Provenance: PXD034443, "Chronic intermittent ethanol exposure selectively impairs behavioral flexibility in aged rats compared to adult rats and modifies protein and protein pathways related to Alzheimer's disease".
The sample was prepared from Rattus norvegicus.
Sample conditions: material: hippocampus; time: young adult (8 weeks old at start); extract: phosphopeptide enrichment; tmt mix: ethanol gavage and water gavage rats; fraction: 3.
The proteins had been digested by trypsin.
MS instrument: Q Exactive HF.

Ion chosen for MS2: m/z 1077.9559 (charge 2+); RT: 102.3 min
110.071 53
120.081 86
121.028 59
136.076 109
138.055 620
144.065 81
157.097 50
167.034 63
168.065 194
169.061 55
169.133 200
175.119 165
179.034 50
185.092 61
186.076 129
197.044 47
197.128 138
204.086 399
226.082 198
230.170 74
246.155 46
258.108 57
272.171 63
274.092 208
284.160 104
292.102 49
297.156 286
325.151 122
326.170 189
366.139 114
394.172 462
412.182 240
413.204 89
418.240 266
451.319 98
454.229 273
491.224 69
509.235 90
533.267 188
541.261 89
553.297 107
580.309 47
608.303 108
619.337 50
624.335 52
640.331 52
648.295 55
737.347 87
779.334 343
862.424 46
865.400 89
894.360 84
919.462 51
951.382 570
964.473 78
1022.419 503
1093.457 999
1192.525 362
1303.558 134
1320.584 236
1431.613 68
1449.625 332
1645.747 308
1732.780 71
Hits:
#1 [+42.0106]-S[+79.9663]GGVSPVEQVAAGDMDDTAAR | 99%
PTMs: acetylation on the N-terminus and phosphorylation on S1
Backbone bonds with an ion: 15 of 20
From protein: dipeptidyl-peptidase IV (Dpp9, A0A8I6GBE0)
Location: 101-121
Order taken from the database: S1-V4, P6-V7, T18-A19
Peak identities:
m/z 175.119: y1
m/z 246.155: y2
m/z 418.240: y4
m/z 533.267: y5
m/z 648.295: y6
m/z 779.334: y7
m/z 894.360: y8
m/z 951.382: y9
m/z 1022.419: y10
m/z 1093.457: y11
m/z 1192.525: y12
m/z 1320.584: y13
m/z 1449.625: y14
m/z 1645.747: y16
m/z 1732.780: y17
m/z 1303.558: y13-NH3
m/z 1431.613: y14-H2O
m/z 169.061: b2-H3PO4
m/z 226.082: b3-H3PO4
m/z 325.151: b4-H3PO4
m/z 412.182: b5-H3PO4
m/z 509.235: b6-H3PO4
m/z 608.303: b7-H3PO4
m/z 737.347: b8-H3PO4
m/z 865.400: b9-H3PO4
m/z 964.473: b10-H3PO4
m/z 157.097: int GV
m/z 169.133: int PV-CO
m/z 185.092: int SP
m/z 197.128: int PV
m/z 258.108: int EQ
m/z 284.160: int VSP
m/z 326.170: int PVE
m/z 413.204: int SPVE
m/z 454.229: int PVEQ
m/z 553.297: int PVEQV
m/z 624.335: int PVEQVA